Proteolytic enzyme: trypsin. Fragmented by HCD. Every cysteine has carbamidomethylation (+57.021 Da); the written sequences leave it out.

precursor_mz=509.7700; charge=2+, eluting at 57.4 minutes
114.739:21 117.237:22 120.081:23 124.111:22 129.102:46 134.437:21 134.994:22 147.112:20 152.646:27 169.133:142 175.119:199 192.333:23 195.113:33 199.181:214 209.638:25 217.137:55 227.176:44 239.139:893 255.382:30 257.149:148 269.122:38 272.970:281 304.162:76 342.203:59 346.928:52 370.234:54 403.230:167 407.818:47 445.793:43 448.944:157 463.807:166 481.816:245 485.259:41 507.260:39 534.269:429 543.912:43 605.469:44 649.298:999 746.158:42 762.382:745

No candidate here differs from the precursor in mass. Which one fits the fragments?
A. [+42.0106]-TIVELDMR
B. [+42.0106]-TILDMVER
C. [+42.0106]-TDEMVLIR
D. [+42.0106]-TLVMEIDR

Choose B, [+42.0106]-TILDMVER. The counts of b and y ions that match are 5 for A, 9 for B, 1 for C and 4 for D.

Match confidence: probable, 90%
Fragment annotation:
175.12 → y1
304.16 → y2
403.23 → y3
534.27 → y4
649.30 → y5
762.38 → y6
257.15 → b2
370.23 → b3
485.26 → b4
239.14 → b2-H2O
199.18 → int. IL-CO
227.18 → int. IL
342.20 → int. ILD